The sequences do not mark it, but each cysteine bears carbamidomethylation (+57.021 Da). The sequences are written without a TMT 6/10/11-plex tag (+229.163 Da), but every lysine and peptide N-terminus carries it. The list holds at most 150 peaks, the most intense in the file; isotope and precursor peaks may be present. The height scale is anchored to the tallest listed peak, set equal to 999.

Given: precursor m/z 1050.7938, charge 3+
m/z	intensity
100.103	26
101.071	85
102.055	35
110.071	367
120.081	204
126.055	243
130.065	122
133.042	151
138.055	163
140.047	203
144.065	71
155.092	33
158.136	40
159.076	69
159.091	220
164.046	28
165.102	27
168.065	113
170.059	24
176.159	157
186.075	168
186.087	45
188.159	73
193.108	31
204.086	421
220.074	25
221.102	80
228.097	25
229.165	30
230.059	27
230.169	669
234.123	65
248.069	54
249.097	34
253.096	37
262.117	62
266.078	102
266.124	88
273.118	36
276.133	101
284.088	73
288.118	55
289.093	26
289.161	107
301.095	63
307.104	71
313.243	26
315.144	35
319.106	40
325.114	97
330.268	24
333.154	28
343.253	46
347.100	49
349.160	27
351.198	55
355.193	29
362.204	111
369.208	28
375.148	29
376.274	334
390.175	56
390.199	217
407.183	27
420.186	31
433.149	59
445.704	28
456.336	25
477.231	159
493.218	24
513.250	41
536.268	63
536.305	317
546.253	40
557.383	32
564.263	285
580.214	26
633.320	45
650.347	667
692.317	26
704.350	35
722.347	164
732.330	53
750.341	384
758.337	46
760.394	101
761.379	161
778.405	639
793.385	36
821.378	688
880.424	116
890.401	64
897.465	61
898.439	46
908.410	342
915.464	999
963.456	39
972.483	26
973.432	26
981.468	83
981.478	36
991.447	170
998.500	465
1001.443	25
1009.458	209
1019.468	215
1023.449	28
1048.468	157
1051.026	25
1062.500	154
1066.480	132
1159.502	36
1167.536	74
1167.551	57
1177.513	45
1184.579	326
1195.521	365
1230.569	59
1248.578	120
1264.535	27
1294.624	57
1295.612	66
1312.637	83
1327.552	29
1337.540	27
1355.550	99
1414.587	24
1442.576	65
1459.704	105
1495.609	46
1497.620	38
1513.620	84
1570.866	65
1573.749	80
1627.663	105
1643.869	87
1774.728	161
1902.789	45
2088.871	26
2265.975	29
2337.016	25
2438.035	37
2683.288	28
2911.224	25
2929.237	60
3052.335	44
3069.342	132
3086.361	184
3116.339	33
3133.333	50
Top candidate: CSSWASTGECSANFQWM[+15.9949]HQNCK
Confidence: 99%
Other contenders: -
Modifications: oxidation on M17 | Molecular formula: C126[13C]8H198N36[15N]2O42S4 | Theoretical neutral mass: 3149.3618 Da | Intensity explained: 71% | Cleavages seen: 21 of 21 | Protein match: Metalloendopeptidase (NEMVEDRAFT_v1g98917, A7RZN5) | Residues: 242-263 | Organism: Nematostella vectensis
Fragment annotation: 101.071 immonium Q; 102.055 immonium E; 110.071 immonium H; 120.081 immonium F; 133.042 immonium C(cam); 159.076 int(AS); 159.091 immonium W; 186.087 int(AN); 220.074 int(CS-CO); 230.059 int(CS-H2O); 230.169 cleaved tag; 234.123 int(NF-CO); 248.069 int(CS); 262.117 int(NF); 266.124 int(HQ); 273.118 int(SAN); 276.133 int(FQ); 288.118 int(TGE); 301.095 int(CSA-H2O); 315.144 int(QW); 319.106 int(CSA); 333.154 int(ANF); 347.100 int(GEC); 362.204 a1; 375.148 int(STGE); 376.274 y1; 390.175 int(NFQ); 390.199 b1; 420.186 int(SANF); 433.149 int(CSAN); 477.231 b2; 536.268 a3; 536.305 y2; 546.253 b3-H2O; 564.263 b3; 633.320 y3-NH3; 650.347 y3; 722.347 a4; 732.330 b4-H2O; 750.341 b4; 760.394 y4-H2O; 761.379 y4-NH3; 778.405 y4; 793.385 a5; 821.378 b5; 890.401 b6-H2O; 898.439 y5-NH3; 908.410 b6; 915.464 y5; 981.468 a7; 991.447 b7-H2O; 998.500 y6-CH4SO; 1009.458 b7; 1048.468 b8-H2O; 1062.500 y6; 1066.480 b8; 1177.513 b9-H2O; 1184.579 y7-CH4SO; 1195.521 b9; 1248.578 y7; 1312.637 y8-CH4SO; 1327.552 a10; 1337.540 b10-H2O; 1355.550 b10; 1414.587 a11; 1442.576 b11; 1459.704 y9-CH4SO; 1495.609 b12-H2O; 1513.620 b12; 1573.749 y10-CH4SO; 1627.663 b13; 1774.728 b14; 1902.789 b15; 2088.871 b16; 2265.975 y17-CH4SO; 2337.016 y18-CH4SO

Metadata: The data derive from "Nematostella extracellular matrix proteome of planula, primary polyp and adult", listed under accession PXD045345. The sample material stems from Nematostella vectensis. Experimental condition: material: decellularized mesoglea (extracellular matrix). Proteins were subjected to digestion with trypsin. Acquired on Q Exactive.